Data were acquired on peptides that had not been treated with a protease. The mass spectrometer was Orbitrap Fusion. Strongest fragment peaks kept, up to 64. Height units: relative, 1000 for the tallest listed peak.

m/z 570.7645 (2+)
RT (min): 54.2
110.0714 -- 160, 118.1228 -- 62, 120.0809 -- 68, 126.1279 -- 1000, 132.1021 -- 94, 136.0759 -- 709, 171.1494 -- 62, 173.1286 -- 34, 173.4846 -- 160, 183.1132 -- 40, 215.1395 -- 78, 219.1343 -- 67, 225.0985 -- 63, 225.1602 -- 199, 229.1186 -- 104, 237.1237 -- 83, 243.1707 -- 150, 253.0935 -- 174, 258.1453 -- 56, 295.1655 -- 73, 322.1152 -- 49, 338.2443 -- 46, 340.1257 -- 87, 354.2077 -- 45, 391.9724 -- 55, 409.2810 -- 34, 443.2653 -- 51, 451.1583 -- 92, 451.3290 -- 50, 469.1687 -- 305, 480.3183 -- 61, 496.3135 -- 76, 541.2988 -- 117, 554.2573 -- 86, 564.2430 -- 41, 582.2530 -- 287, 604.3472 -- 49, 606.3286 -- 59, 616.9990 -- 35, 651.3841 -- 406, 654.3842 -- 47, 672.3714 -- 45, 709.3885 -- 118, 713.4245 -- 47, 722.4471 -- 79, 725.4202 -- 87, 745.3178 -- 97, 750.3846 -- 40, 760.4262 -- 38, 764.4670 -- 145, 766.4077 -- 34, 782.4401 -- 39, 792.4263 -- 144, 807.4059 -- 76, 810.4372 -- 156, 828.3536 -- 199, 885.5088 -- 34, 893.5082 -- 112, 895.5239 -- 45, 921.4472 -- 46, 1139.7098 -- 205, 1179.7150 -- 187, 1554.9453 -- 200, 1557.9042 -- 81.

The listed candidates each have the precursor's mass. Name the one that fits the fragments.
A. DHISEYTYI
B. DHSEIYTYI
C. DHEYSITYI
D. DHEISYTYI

The answer is B. How many b and y ions does each candidate match? 5 for A, 7 for B, 4 for C and 5 for D.

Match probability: 0.99
Fragment assignments: imm(H) (110.0714); y1 (132.1021); imm(Y) (136.0759); a2 (225.0985); b2 (253.0935); y2 (295.1655); b3-H2O (322.1152); b3 (340.1257); b4-H2O (451.1583); b4 (469.1687); a5 (554.2573); b5-H2O (564.2430); b5 (582.2530); b6 (745.3178); b7-H2O (828.3536)